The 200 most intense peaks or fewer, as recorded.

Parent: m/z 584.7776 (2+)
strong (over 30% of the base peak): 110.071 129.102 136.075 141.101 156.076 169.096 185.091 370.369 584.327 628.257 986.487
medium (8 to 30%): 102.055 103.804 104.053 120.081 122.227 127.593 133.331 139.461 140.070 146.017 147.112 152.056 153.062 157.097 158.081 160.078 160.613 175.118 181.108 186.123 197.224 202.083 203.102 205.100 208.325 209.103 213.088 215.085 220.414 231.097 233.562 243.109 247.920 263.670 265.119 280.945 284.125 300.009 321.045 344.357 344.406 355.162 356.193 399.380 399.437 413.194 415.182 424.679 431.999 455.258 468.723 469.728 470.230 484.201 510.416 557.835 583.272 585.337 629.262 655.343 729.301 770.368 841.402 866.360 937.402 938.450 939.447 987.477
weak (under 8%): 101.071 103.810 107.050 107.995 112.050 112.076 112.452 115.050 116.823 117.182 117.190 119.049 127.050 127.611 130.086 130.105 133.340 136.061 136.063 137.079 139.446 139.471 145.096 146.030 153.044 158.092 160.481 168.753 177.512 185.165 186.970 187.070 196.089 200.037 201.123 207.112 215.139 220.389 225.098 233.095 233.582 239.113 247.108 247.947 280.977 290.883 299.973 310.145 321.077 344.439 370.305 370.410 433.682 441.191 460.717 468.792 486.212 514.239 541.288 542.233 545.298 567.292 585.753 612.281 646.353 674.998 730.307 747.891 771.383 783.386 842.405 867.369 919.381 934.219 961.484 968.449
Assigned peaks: a1 = 102.055 | immonium H = 110.071 | y1 = 156.076 | a2 = 203.102 | b2-H2O = 213.088 | y2-H2O = 225.098 | b2 = 231.097 | y2 = 243.109 | internal PAD = 284.125 | b3-H2O = 310.145 | internal PADA = 355.162 | y3 = 356.193 | internal DAEV = 415.182 | y4 = 455.258 | y9-H2O 2+ = 460.717 | y9 2+ = 469.728 | y9 2+ 13C = 470.230 | internal PADAE = 484.201 | internal PADAEV = 583.272 | y6 = 655.343 | y7 = 770.368 | y8 = 841.402 | y8 13C = 842.405 | y9 = 938.450 | y9 13C = 939.447
Best hit: ETPADAEVISH
Confidence: 99%
Matched intensity: 23% | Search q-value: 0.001 | From protein: Proline--tRNA ligase (proS, Q8X8W2) | Protein positions: 13-23 | Neutral mass: 1167.541 Da

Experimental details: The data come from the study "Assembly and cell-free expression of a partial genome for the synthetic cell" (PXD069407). PURE reactions (37 °C, 16 h) digested overnight with trypsin in ammonium bicarbonate; nano-LC C18 (50 cm, 105 min gradient) on Q Exactive Plus, data-dependent top-10 HCD. The protein sample was treated with trypsin for digestion.